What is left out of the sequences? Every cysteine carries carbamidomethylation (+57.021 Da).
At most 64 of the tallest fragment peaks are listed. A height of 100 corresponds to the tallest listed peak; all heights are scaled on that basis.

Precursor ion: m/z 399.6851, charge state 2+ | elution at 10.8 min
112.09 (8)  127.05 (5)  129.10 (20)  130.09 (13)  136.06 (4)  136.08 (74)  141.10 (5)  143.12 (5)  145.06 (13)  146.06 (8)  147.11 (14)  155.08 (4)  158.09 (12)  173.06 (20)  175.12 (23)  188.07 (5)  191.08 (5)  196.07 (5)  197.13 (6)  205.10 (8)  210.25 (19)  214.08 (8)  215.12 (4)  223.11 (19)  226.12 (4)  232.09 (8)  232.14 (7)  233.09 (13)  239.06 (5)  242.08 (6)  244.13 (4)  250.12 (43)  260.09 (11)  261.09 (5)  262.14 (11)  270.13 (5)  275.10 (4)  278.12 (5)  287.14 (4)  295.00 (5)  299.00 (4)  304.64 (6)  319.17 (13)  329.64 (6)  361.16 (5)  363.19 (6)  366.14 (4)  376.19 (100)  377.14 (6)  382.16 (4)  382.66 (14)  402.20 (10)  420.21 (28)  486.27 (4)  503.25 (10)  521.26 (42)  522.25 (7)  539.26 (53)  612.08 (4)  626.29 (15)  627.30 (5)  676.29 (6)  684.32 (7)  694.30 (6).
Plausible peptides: {"NYTGTDK": 0.99}
Monoisotopic mass: 797.3555 Da; Precursor error: +0.1 ppm; Bonds covered: 6 of 6; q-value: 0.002; Protein match: Serine/threonine-protein phosphatase 4 regulatory subunit 2 (PPP4R2, Q9NY27); Position in protein: 114-120; Precursor neutral mass: 797.356 Da
Peak labels:
Y immonium	136.08
a(2)	250.12
y(5)	521.26
y(4)	420.21
y(1)-H2O	129.10
y(1)	147.11
y(1)-NH3	130.09
y(2)	262.14
y(5)-H2O	503.25
y(4)-H2O	402.20
y(6)	684.32
y(3)	363.19
b(2)	278.12
b(2)-NH3	261.09
y(2)-H2O	244.13
Further peaks fit a co-eluting peptide: DGSYGSGR (2+, m/z 399.67): b(2) 173.06, y(1) 175.12, y(2) 232.14, b(3) 260.09, y(3) 319.17, y(4) 376.19, y(5) 539.26, y(6) 626.29

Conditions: The sample comes from Homo sapiens. Digestion enzyme: trypsin. Spectra from LTQ Orbitrap, fragmentation method HCD.